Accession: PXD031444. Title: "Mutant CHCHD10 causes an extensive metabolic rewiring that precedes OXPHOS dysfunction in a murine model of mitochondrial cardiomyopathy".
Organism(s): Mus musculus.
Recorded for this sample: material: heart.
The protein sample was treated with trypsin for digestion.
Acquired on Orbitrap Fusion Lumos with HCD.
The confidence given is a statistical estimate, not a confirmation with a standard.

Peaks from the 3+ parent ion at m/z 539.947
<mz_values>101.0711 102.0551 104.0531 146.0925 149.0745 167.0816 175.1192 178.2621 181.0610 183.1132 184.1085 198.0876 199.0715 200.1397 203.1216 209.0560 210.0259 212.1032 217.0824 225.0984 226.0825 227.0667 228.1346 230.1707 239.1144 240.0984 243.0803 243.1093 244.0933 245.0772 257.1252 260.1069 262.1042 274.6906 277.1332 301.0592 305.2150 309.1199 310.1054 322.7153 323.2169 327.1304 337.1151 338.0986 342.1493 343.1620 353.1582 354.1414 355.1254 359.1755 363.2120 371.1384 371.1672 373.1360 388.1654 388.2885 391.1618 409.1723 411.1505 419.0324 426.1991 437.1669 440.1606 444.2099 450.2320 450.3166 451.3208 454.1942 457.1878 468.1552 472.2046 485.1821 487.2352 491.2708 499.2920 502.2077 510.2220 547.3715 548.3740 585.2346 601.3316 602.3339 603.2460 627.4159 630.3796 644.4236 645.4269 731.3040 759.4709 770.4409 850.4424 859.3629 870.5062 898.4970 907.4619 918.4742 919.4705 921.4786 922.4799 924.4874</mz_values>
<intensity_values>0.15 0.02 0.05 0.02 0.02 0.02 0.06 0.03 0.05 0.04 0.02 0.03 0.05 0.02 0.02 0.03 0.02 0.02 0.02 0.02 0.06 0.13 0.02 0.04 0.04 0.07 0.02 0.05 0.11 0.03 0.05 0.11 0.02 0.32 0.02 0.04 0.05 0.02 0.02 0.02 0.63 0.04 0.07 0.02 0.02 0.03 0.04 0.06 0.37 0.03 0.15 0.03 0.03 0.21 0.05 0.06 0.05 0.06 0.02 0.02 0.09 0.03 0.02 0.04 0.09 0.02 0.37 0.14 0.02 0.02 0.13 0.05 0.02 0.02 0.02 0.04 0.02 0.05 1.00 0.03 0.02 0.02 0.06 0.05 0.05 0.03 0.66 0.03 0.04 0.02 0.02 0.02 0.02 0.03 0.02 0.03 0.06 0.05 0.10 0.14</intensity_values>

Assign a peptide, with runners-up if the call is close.
EDQVMQQNPPK(tmtpro)
P(correct): 99%

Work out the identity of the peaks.
101.0711,imm(Q)
102.0551,a1
104.0531,imm(M)
184.1085,internal-NP-CO
200.1397,internal-QV-CO
212.1032,internal-NP
217.0824,a2
227.0667,b2-H2O
228.1346,internal-QV
243.1093,internal-QN
244.0933,internal-DQ
245.0772,b2
257.1252,internal-QQ
260.1069,internal-MQ
274.6906,y2++
305.2150,intact tag
323.2169,y3++
343.1620,internal-DQV
355.1254,b3-H2O
359.1755,internal-QVM
371.1672,internal-QQN
373.1360,b3
388.1654,internal-MQQ
444.2099,a4
451.3208,y1
454.1942,b4-H2O
472.2046,b4
487.2352,internal-QVMQ
502.2077,internal-MQQN
548.3740,y2
585.2346,b5-H2O
603.2460,b5
627.4159,y3-H2O
645.4269,y3
731.3040,b6
759.4709,y4
859.3629,b7
870.5062,y5-NH3

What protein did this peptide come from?
Myosin-6 (Myh6, Q02566), residues 73 to 83 (other genes whose proteins hold it: 1).

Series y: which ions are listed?
y1, y2, y3 and y4.